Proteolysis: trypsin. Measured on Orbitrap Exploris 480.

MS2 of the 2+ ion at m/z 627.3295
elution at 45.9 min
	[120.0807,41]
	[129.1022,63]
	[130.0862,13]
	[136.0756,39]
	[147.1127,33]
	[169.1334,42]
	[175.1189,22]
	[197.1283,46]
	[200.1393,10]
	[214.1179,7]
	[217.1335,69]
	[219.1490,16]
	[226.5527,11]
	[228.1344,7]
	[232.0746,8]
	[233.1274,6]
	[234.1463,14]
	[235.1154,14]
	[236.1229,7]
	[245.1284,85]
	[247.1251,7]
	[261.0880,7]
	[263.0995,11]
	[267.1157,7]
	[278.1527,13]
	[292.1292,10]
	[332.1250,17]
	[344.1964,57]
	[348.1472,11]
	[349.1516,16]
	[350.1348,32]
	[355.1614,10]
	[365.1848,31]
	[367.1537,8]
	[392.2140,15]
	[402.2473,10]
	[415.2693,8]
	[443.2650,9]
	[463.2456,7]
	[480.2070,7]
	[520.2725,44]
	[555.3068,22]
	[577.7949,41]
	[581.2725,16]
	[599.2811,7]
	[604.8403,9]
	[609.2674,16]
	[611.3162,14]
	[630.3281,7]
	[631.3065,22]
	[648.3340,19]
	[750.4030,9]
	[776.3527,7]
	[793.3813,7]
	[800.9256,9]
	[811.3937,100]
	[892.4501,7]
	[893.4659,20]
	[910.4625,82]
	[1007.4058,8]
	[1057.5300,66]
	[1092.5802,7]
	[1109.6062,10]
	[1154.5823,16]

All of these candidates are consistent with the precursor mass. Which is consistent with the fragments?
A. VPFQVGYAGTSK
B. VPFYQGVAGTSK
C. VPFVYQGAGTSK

C, namely VPFVYQGAGTSK.

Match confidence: almost certain
Assigned peaks:
* 147.1127 = y1
* 234.1463 = y2
* 392.2140 = y4
* 463.2456 = y5
* 520.2725 = y6
* 648.3340 = y7
* 811.3937 = y8
* 910.4625 = y9
* 1057.5300 = y10
* 1154.5823 = y11
* 577.7949 = y11++
* 197.1283 = b2
* 344.1964 = b3
* 443.2650 = b4
* 129.1022 = y1-H2O
* 130.0862 = y1-NH3
* 631.3065 = y7-NH3
* 793.3813 = y8-H2O
* 892.4501 = y9-H2O
* 169.1334 = a2
* 415.2693 = a4
* 217.1335 = int(PF-CO)
* 245.1284 = int(PF)
* 292.1292 = int(YQ)
* 349.1516 = int(YQG)
* 120.0807 = imm F
* 136.0756 = imm Y